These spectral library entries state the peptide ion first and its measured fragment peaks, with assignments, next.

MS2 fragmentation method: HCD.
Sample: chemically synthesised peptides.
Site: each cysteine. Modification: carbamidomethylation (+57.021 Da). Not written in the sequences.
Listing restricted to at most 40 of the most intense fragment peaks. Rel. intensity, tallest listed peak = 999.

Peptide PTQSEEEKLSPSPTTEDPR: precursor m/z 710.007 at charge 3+
mz=101.071 int=29 "immonium Q"
mz=129.102 int=70
mz=171.113 int=91 "a2"
mz=175.118 int=47 "y1"
mz=185.092 int=32 "internal-SP"
mz=199.108 int=92 "b2"
mz=230.114 int=27 "internal-TQ"
mz=255.144 int=29 "y2-NH3"
mz=272.171 int=999 "y2"
mz=309.155 int=81 "b3-H2O"
mz=327.167 int=41 "b3"
mz=408.200 int=45 "y7 2+"
mz=543.248 int=28 "b5"
mz=544.224 int=75 "internal-PTTED"
mz=565.271 int=27 "b10 2+"
mz=606.276 int=34
mz=700.822 int=32
mz=701.341 int=29
mz=728.304 int=55
mz=801.334 int=26 "b7"
mz=815.384 int=125 "y7"
mz=816.404 int=148
mz=818.393 int=36
mz=854.449 int=25
mz=901.427 int=35 "y16 2+"
mz=902.425 int=51 "y8"
mz=927.445 int=33
mz=928.932 int=48 "b17 2+"
mz=929.417 int=85 "b8"
mz=965.969 int=26
mz=999.474 int=135 "y9"
mz=1016.480 int=40
mz=1024.499 int=32 "b9-H2O"
mz=1042.513 int=32 "b9"
mz=1055.533 int=27
mz=1056.527 int=29
mz=1086.509 int=92 "y10"
mz=1129.528 int=60 "b10"
mz=1530.691 int=29
mz=1531.690 int=34
Conf.: very high